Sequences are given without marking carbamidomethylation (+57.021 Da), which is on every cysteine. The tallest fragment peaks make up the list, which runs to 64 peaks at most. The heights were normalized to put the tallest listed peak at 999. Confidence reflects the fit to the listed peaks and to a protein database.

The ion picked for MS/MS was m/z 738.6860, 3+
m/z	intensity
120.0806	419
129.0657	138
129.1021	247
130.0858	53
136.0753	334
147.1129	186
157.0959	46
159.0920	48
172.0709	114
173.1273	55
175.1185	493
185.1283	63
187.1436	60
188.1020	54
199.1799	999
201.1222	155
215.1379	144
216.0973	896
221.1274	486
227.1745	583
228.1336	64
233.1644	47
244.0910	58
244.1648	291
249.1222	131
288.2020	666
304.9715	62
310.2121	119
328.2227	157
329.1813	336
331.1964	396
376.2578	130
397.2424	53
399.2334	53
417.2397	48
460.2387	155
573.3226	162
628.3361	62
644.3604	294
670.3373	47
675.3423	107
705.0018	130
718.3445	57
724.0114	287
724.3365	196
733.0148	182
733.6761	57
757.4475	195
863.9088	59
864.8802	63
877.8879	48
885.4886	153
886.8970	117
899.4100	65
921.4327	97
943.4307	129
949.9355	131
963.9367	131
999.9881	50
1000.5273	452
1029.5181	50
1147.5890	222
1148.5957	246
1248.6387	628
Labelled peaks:
175.1185	y1 +R
288.2020	y2 +L
417.2397	y3 +E
886.8970	y14++
999.9881	y16++ +LI
705.0018	y17+++ +N
216.0973	b2 +TN
329.1813	b3 +L
399.2334	y3-H2O
877.8879	y14-H2O++
188.1020	a2
733.0148	prec-NH3+++
136.0753	Y immonium
ID: TNLIVNYLPQNMTQEELR with a calcium ion in place of two protons (+37.947 Da); the site is not settled, probability 25%
Measured neutral mass: 2213.036 Da

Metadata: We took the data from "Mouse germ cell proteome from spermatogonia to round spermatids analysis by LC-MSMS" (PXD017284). Source species: Mus musculus. Conditions of this sample: material: male germ cells; fraction: fraction 3. Peptides were generated by digestion with trypsin. Instrument: Q Exactive HF; fragmentation: HCD.